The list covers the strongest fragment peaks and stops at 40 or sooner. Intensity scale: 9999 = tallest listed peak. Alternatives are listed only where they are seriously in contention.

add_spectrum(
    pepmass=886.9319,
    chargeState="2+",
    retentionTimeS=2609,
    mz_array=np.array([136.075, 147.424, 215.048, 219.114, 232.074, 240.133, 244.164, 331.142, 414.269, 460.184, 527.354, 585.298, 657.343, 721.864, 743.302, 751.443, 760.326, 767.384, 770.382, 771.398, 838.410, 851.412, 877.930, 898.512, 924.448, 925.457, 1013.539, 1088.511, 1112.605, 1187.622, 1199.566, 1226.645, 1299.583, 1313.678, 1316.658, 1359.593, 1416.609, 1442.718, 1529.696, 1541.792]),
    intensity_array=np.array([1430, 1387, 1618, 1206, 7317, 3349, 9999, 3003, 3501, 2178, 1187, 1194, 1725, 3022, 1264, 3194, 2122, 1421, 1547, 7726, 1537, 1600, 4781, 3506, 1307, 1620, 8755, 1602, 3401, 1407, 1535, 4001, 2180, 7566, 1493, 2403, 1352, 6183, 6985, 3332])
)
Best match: AC(+57.02)VESNVDFSHLGLPK (prob. 99%)
Mods: carbamidomethylation on C2
Molecular formula: C77H121N21O25S
Precursor mass error: -4.0 ppm
Bonds covered: 13 of 15
Precursor neutral mass: 1771.849 Da
Peak annotations: 244.164: y2 +PK, 414.269: y4 +GL, 527.354: y5 +L, 751.443: y7 +SH, 898.512: y8 +F, 1013.539: y9 +D, 1112.605: y10 +V, 1226.645: y11 +N, 1313.678: y12 +S, 657.343: y12^2+, 1442.718: y13 +E, 721.864: y13^2+, 1541.792: y14 +V, 771.398: y14^2+, 851.412: y15^2+ +C(+57.02), 232.074: b2 +AC(+57.02), 331.142: b3 +V, 460.184: b4 +E, 760.326: b7 +SNV, 1359.593: b12, 1416.609: b13 +G, 1529.696: b14 +L, 743.302: b7-NH3, 877.930: parent-H2O^2+

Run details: Sample conditions: run type: standard. Which fragmentation method? HCD. The peptides are synthetic standards.